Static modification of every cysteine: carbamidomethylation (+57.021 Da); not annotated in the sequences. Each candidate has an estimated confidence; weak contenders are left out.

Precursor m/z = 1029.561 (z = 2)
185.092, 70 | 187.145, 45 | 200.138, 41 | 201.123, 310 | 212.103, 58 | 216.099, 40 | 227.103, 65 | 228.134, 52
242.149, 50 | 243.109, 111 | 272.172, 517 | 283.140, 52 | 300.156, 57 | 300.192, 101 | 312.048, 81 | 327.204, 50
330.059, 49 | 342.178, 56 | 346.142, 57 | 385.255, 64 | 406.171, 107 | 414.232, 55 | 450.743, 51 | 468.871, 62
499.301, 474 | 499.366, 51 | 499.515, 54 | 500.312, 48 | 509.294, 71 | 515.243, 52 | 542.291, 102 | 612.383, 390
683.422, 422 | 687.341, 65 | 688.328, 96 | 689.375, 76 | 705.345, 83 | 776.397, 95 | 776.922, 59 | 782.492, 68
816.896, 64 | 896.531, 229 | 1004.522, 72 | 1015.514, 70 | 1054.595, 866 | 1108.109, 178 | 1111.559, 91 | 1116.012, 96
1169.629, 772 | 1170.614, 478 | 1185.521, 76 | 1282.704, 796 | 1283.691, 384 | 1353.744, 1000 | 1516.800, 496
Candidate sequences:
  SLVNQYALDGTNVAINIPR | secure, 99%
Modifications: none; Formula: C90H148N26O29; Backbone bonds with an ion: 15 of 18; Residues whose order the peaks leave open: S1-L2, G10-T11, P18-R19
Peak assignments: 272.172 = y2, 385.255 = y3, 499.301 = y4, 612.383 = y5, 683.422 = y6, 782.492 = y7, 896.531 = y8, 1054.595 = y10, 1169.629 = y11, 1282.704 = y12, 1353.744 = y13, 1516.800 = y14, 201.123 = b2, 300.192 = b3, 414.232 = b4, 542.291 = b5, 705.345 = b6, 776.397 = b7, 1004.522 = b9, 687.341 = b6-H2O, 688.328 = b6-NH3, 200.138 = internal IN-CO, 216.099 = internal TN, 228.134 = internal IN, 243.109 = internal NQ, 300.156 = internal ALD, 327.204 = internal LVN, 342.178 = internal VNQ, 406.171 = internal NQY

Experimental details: Biological source: Homo sapiens. The sample: material: cell lysate tryptic digest; method: 1D RP UHPLC-MS/MS, 480 min gradient. Fragmentation used: HCD.